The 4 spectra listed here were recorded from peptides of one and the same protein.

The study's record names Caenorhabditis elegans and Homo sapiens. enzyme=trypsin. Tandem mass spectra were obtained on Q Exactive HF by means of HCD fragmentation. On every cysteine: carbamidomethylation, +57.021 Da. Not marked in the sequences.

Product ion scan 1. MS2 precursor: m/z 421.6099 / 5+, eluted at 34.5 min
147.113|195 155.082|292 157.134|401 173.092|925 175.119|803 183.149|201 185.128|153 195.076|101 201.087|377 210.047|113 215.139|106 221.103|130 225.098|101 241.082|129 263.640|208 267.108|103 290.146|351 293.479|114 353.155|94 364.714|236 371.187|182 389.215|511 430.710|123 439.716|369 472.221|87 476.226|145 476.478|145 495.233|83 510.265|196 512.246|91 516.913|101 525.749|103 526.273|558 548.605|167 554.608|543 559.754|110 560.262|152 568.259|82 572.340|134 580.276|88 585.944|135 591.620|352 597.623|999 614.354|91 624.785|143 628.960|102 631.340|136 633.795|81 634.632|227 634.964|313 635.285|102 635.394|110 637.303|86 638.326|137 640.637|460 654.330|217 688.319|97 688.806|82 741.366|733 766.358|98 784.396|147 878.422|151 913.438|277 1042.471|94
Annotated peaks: y1 (175.119), y2 (290.146), y3 (389.215), y4 (526.273), y4^2 (263.640), y5 (654.330), y6 (741.366), y6^2 (371.187), y7 (878.422), y7^2 (439.716), y7^3 (293.479), y12^3 (516.913), y13^3 (554.608), y14^3 (597.623), y15^3 (640.637), b2 (185.128), y5-NH3 (637.303), y7-H2O^2 (430.710), y8-H2O^2 (495.233), y9-NH3^2 (559.754), y12-NH3^2 (766.358), a2 (157.134), int. AE-CO (173.092), int. AE (201.087), int. HS (225.098), int. EH (267.108), int. HSQ (353.155)
Assignment: LAEELRQEQEHSQHVDR
How sure: 0.99

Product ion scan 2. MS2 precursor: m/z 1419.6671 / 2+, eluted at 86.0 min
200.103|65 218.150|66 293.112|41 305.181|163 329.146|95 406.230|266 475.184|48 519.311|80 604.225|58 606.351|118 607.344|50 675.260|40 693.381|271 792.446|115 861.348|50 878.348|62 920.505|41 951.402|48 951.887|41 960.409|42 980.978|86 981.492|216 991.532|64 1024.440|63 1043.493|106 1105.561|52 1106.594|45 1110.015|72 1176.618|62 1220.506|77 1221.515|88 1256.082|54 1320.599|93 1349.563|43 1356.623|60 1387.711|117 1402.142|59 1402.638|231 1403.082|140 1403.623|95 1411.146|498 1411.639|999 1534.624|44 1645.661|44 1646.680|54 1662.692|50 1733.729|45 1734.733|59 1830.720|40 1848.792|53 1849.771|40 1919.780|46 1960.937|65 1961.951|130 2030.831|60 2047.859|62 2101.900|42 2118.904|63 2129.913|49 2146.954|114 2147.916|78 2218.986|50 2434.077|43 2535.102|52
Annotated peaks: y2 (218.150), y3 (305.181), y4 (406.230), y5 (519.311), y6 (606.351), y7 (693.381), y8 (792.446), y9 (920.505), y10 (991.532), y12 (1176.618), y19 (1960.937), y19^2 (980.978), b2 (200.103), b3 (329.146), b8 (878.348), b11 (1220.506), b15 (1662.692), b16 (1733.729), b4-NH3 (475.184), b5-NH3 (604.225), b6-NH3 (675.260), b15-NH3 (1645.661), b17-NH3 (1830.720), b18-NH3^2 (951.402), parent-NH3^2 (1411.146), int. EY (293.112), b11 13C (1221.515), parent-NH3^2 13C (1411.639), b16 13C (1734.733), y19 13C (1961.951)
Assignment: QAEYEAADARDQANEANAQVSSLTSAK
How sure: 0.99

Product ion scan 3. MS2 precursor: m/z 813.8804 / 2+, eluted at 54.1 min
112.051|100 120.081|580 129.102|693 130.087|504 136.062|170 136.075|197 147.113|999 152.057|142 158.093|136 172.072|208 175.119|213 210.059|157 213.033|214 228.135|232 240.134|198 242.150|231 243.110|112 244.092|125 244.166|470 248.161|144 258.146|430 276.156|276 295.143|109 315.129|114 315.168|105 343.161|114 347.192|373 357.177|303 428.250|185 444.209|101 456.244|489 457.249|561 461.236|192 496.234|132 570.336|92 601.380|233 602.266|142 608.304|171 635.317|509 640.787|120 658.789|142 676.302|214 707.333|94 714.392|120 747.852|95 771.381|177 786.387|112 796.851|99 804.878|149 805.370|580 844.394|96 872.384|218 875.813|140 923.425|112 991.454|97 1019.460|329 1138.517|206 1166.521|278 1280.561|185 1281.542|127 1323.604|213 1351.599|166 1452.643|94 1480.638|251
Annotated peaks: y1 (147.113), y2 (276.156), y3 (347.192), y4 (461.236), y5 (608.304), y10^2 (635.317), b2 (172.072), b3 (243.110), b8 (872.384), b9 (1019.460), b10 (1166.521), b11 (1280.561), b11^2 (640.787), b12 (1351.599), b12^2 (676.302), b13 (1480.638), y1-H2O (129.102), y1-NH3 (130.087), y2-H2O (258.146), y4-NH3 (444.209), y13-H2O^2 (747.852), a8 (844.394), a9 (991.454), a12 (1323.604), a13 (1452.643), parent-H2O^2 (804.878), parent-NH3^2 (805.370), int. GAD (244.092), int. FF (295.143), int. NAE (315.129), immonium F (120.081)
Assignment: NGADTREQFFNAEK
How sure: 0.99

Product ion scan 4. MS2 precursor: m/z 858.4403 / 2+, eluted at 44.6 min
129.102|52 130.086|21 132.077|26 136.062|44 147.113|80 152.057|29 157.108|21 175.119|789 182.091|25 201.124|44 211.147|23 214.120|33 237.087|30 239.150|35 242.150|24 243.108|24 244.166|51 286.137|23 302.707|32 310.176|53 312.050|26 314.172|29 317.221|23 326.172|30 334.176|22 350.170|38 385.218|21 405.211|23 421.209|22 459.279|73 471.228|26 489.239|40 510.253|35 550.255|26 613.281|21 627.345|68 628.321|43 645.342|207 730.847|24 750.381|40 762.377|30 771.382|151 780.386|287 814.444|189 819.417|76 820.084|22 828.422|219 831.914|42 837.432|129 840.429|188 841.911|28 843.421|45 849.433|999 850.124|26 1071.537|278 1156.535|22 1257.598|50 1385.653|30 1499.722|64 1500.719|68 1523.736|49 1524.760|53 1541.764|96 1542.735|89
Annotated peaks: y1 (175.119), y3 (459.279), y5 (645.342), y12^2 (730.847), b3 (385.218), b5 (627.345), b7 (843.421), b9 (1071.537), b11 (1257.598), b12 (1385.653), b13 (1541.764), b13^2 (771.382), y1-H2O (157.108), y5-NH3 (628.321), b2-NH3 (239.150), b13-H2O (1523.736), b13-H2O^2 (762.377), parent-H2O^2 (849.433), int. LDG (286.137), int. GEQR (471.228)
Assignment: VRELESELDGEQRR
How sure: 0.99

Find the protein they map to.
Myosin-4 (unc-54, P02566, Caenorhabditis elegans).